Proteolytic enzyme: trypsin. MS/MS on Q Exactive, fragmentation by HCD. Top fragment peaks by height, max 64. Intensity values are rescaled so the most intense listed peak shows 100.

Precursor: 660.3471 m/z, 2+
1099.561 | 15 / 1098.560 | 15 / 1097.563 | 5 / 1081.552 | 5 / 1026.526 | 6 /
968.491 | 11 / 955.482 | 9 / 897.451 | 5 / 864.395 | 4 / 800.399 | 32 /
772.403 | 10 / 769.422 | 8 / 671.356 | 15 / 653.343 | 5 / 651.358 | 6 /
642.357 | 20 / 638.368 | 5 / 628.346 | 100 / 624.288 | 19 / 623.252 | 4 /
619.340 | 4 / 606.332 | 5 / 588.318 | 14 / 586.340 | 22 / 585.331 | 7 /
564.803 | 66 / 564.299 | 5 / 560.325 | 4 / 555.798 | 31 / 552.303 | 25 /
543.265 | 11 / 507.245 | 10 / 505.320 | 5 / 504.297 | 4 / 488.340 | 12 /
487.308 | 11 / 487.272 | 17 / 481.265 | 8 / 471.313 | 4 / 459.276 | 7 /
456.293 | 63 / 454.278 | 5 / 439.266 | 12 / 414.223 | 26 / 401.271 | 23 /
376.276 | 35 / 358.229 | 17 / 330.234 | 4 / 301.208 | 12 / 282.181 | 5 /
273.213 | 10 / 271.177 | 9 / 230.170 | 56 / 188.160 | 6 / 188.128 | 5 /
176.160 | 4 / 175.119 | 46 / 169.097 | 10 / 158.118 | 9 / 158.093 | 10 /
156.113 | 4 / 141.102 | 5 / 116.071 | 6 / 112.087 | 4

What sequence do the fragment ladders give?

In neutral form, the 2+ precursor at m/z 660.3471 has a mass of 1318.680 Da.

y series from the C-terminal end, starting value H2O + H+ (19.018):
y1 175.119: +156.101 = R
y? 456.293: +281.174 = an unread stretch
y? 585.331: +129.038 = E
From: last y ion; to: whole peptide (MH+); difference: 734.36 = an unread stretch

Starting from a proton (1.007), the b series reads from the N-terminus:
b1 301.208: +300.201 = A with the terminal +229.16
b2 358.229: +57.021 = G
b3 487.272: +129.043 = E
b4 588.318: +101.046 = T
b6 864.395: +276.077 = possibly E + M(+15.99)

Between the cleavages of b 588.318 and y 585.331, by the precursor mass: 147.05 = M(+15.99)

Result: (+229.16)-AGETM(+15.99)E[gap 281.174]R, incomplete where a mass is shown.

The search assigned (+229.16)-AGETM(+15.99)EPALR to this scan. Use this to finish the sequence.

281.174 = PAL (calculated 281.174)
The whole peptide comes to 1318.675 Da, against 1318.680 measured.

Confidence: 99%
Fragment ions: 112.09 -> imm R-NH3; 158.09 -> y1-NH3; 175.12 -> y1; 230.17 -> tag ion; 271.18 -> y2-NH3; 273.21 -> a1; 282.18 -> internal-PAL; 301.21 -> b1; 330.23 -> a2; 358.23 -> b2; 439.27 -> y4-NH3; 456.29 -> y4; 459.28 -> a3; 487.27 -> b3; 560.33 -> a4; 585.33 -> y5; 588.32 -> b4; 628.35 -> precursor-CH4SO^2; 671.36 -> b5-CH4SO; 769.42 -> y7-CH4SO; 800.40 -> b6-CH4SO; 864.40 -> b6; 897.45 -> b7-CH4SO; 955.48 -> y9-CH4SO; 968.49 -> b8-CH4SO